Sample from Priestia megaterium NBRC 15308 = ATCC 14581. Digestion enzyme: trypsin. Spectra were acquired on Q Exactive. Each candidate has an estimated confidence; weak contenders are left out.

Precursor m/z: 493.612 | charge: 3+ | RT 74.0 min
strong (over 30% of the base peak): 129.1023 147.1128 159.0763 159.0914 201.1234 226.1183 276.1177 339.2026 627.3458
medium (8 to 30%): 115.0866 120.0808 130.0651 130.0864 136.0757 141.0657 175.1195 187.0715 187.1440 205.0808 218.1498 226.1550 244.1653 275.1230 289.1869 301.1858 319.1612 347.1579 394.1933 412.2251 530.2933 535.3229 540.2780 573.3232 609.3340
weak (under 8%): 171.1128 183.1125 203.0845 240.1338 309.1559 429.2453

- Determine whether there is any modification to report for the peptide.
  No.

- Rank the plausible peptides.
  {"DAPQLLTIPTQGPK": "99%"}

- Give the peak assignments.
  147.1128 is y1+ | 244.1653 is y2+ | 301.1858 is y3+ | 429.2453 is y4+ | 530.2933 is y5+ | 627.3458 is y6+ | 187.0715 is b2+ | 129.1023 is y1-H2O+ | 130.0864 is y1-NH3+ | 226.1550 is y2-H2O+ | 609.3340 is y6-H2O+ | 159.0763 is a2+ | 339.2026 is internal PQL

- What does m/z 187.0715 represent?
  At m/z 187.0715 the ion is b2+, which denotes the first 2 residues (DA), charge 1+.

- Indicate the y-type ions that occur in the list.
  y1, y2, y3, y4, y5 and y6.